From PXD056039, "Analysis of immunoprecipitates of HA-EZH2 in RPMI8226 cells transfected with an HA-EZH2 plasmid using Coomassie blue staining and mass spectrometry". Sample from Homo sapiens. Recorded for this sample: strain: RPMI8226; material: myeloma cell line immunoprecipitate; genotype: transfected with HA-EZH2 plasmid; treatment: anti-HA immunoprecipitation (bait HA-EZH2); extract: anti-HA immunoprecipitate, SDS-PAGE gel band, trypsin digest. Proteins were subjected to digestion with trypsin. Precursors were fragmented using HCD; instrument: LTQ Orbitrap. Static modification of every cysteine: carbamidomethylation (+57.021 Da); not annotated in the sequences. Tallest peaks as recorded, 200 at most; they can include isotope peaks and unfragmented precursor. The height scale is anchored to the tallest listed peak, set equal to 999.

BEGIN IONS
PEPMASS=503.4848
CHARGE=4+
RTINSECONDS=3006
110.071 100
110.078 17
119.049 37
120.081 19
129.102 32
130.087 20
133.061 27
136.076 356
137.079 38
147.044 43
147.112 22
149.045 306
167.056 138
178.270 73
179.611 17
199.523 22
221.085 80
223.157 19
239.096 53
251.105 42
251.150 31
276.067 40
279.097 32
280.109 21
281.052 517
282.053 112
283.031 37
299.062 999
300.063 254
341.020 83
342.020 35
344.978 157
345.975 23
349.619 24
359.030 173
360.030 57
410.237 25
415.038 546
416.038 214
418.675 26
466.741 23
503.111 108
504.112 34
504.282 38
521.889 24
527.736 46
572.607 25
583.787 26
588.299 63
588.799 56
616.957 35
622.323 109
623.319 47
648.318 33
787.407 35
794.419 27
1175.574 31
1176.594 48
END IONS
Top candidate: YDCFLHPFHATPNTYK - good
Mods: only the fixed ones
Chemical formula: C94H127N23O25S
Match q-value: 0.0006
From protein: Histone-lysine N-methyltransferase EZH2 (EZH2, Q15910)
Residues: 292-307
Organism: Homo sapiens
Precursor neutral mass: 2009.910 Da
Peak labels:
| m/z | ion |
|---|---|
| 147.112 | y1+ +K |
| 622.323 | y5+ |
| 794.419 | y7+ +AT |
| 1175.574 | y10+ +PFH |
| 588.299 | y10++ |
| 279.097 | b2+ +YD |
| 418.675 | b6++ |
| 129.102 | y1-H2O+ |
| 130.087 | y1-NH3+ |
| 648.318 | y11-NH3++ |
| 251.105 | a2+ |
| 110.071 | imm. H |
| 120.081 | imm. F |
| 136.076 | imm. Y |
| 137.079 | imm. Y 13C |
| 588.799 | y10++ 13C |